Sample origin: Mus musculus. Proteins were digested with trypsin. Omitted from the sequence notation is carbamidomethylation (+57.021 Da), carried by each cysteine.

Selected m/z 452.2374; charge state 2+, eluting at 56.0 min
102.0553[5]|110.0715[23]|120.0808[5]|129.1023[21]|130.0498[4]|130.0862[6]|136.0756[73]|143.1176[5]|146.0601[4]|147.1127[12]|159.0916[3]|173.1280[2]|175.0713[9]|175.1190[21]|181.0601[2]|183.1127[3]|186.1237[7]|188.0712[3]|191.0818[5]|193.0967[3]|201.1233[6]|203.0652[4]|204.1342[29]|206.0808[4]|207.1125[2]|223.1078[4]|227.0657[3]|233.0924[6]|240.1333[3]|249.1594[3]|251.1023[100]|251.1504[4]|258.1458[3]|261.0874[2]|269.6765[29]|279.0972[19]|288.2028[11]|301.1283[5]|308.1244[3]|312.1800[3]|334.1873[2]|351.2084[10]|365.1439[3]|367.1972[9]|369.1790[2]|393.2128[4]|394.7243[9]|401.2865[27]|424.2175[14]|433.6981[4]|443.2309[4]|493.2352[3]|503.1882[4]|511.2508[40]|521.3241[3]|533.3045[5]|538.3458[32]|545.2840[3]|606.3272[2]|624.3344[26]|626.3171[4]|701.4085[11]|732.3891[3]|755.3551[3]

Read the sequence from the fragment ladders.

The precursor's neutral mass is 902.460 Da, given m/z 452.2374 and charge 2+.

The y series is read from the C-terminus and starts from water plus a proton (19.018):
y1 175.1190: +156.1012 = R
y2 288.2028: +113.0838 = L/I
y3 401.2865: +113.0837 = L/I
y4 538.3458: +137.0593 = H
y5 701.4085: +163.0627 = Y
Delta mass, final y ion to intact peptide (MH+): 202.06 = possibly A + M, or D + S (order not shown)

Series: b; read from: N-terminus; start: a proton (1.007):
b2 203.0652: +202.0579 = possibly A + M, or D + S (order not shown)
b4 503.1882: +300.1230 = possibly H + Y, or N + W (order not shown)
Between the last b ion and the whole peptide (MH+ - H2O): 382.27 = a gap (residues unknown)

Putting the steps together: <202.0579>YHLLR. This is not a full sequence. Each L may be isoleucine.

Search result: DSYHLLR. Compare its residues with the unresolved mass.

202.0579 = DS (calculated 202.059)
Its calculated mass is 902.461 Da, and the precursor gives 902.460.

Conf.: 99%
Matched peaks: 110.0715 imm. H, 136.0756 imm. Y, 175.0713 a2, 175.1190 y1, 203.0652 b2, 269.6765 y4++, 288.2028 y2, 351.2084 y5++, 394.7243 y6++, 401.2865 y3, 443.2309 p-H2O++, 503.1882 b4, 521.3241 y4-NH3, 538.3458 y4, 701.4085 y5